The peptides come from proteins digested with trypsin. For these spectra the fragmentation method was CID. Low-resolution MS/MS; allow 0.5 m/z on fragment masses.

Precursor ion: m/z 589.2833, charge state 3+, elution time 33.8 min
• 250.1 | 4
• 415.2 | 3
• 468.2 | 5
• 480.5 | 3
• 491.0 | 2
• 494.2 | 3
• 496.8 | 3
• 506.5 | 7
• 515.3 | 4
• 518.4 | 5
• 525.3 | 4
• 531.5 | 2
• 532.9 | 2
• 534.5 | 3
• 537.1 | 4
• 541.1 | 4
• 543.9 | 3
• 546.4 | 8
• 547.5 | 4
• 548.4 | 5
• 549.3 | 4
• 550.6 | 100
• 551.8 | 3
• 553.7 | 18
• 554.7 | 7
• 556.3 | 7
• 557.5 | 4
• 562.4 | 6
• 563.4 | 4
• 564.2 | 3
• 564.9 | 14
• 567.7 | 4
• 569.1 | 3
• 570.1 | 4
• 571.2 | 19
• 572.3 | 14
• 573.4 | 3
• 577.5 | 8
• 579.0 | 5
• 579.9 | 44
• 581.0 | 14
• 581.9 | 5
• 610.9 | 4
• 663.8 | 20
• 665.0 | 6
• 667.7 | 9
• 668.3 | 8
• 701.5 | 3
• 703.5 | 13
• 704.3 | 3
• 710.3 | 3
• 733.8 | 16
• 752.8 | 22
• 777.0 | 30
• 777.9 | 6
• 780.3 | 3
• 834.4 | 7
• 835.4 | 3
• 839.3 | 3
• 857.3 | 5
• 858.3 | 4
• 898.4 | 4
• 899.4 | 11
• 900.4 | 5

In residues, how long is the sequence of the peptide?
It contains 18 residues.

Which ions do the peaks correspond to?
579.9 is y6, 667.7 is y14++, 703.5 is y15++, 777.0 is y16++, 752.8 is b16++, 550.6 is y17-H2O+++ or y17-NH3+++, 581.0 is y6 13C

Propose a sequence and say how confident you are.
1. VNFANERPSGGGGGGFSR (prob. 99%)

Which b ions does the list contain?
b16.